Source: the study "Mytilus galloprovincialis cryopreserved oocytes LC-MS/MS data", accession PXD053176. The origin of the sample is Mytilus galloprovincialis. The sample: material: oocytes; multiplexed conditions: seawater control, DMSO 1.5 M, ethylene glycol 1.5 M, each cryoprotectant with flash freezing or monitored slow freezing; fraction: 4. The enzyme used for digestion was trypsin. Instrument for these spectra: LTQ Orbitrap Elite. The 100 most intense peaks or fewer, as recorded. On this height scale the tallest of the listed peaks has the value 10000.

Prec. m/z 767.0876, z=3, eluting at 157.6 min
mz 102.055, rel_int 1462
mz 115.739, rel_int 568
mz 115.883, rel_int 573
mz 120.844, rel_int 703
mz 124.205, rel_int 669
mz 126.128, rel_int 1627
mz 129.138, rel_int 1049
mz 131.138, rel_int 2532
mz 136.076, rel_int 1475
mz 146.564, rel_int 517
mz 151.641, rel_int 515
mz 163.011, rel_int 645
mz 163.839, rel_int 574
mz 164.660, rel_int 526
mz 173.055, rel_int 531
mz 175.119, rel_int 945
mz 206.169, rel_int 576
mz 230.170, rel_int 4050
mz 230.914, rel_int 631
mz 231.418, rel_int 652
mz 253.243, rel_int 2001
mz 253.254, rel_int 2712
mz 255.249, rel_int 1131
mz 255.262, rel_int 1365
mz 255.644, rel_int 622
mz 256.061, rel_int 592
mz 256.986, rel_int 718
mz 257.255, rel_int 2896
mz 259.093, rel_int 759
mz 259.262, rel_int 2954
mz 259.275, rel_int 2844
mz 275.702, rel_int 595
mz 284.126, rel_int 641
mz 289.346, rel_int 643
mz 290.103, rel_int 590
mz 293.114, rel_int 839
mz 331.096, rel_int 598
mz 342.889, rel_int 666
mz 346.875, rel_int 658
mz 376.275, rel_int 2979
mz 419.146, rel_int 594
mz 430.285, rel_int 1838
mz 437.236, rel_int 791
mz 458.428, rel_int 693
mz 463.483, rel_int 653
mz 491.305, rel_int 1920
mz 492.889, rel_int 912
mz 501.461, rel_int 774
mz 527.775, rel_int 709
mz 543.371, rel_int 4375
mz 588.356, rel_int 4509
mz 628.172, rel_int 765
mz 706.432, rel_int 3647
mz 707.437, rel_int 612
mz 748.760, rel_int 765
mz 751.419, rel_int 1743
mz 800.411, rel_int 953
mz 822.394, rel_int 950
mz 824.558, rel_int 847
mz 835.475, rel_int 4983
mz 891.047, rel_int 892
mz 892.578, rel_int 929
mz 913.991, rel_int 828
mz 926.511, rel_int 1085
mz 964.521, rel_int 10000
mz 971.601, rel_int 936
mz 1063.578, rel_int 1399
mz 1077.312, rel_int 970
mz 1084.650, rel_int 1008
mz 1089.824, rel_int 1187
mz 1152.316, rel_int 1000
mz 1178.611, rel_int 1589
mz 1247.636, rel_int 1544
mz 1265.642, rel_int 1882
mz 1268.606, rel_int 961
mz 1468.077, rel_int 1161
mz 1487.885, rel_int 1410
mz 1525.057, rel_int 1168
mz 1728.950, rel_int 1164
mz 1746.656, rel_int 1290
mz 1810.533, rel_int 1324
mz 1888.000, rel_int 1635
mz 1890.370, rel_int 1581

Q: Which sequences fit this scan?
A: [TMT6plex]-TVLYEEVDSVALYPDK[TMT6plex] (99%)

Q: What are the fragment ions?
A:
y1: 376.275
y2: 491.305
y3: 588.356
y4: 751.419
b2: 430.285
b3: 543.371
b4: 706.432
b5: 835.475
b6: 964.521
b7: 1063.578
b8: 1178.611
b9: 1265.642
b9-18: 1247.636
imm. E: 102.055
imm. Y: 136.076
intact tag: 230.170
reporter: 126.128
reporter: 129.138
reporter: 131.138
b4 M+1: 707.437

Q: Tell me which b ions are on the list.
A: b2, b3, b4, b5, b6, b7, b8 and b9.

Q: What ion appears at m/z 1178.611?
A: Identity of m/z 1178.611: b8 - the first 8 residues (TVLYEEVD), charge 1+.